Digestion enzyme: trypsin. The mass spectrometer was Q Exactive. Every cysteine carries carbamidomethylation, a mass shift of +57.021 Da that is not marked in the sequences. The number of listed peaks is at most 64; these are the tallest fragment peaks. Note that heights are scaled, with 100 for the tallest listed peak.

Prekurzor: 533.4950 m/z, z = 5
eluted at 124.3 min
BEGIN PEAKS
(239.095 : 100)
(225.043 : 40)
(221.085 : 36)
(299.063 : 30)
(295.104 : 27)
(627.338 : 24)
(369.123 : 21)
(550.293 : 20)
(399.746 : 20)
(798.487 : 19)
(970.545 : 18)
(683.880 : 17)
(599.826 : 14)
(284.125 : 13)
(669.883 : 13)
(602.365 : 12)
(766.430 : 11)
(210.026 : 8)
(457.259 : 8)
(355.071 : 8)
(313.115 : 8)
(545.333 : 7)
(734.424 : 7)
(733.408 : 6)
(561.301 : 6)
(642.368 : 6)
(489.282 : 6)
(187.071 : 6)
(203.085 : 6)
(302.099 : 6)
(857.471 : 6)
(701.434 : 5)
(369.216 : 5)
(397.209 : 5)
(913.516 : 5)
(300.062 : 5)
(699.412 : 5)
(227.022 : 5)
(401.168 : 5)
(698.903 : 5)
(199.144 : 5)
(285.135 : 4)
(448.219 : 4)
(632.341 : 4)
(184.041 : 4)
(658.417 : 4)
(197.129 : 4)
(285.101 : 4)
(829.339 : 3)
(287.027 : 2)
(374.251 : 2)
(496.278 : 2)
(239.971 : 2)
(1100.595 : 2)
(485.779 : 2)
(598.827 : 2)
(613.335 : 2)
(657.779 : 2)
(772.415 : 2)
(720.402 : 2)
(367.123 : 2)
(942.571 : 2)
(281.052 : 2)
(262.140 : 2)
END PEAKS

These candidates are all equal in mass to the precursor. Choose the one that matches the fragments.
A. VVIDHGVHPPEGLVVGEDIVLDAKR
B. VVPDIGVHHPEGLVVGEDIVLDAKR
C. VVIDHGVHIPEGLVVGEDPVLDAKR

Answer: C

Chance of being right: 99%
Ions assigned: 199.14 [b2], 284.13 [internal-PEG], 302.10 [internal-GED], 374.25 [y3], 397.21 [internal-IPEG], 399.75 [y7++], 401.17 [internal-VGED], 457.26 [y8++], 485.78 [b9++], 489.28 [y4], 496.28 [internal-PEGLV], 550.29 [y10++], 598.83 [b11++], 599.83 [y11++], 602.37 [y5], 627.34 [b12++], 683.88 [b13++], 701.43 [y6], 720.40 [b7], 733.41 [b14++], 734.42 [y14++], 798.49 [y7], 857.47 [b8], 913.52 [y8], 970.55 [b9]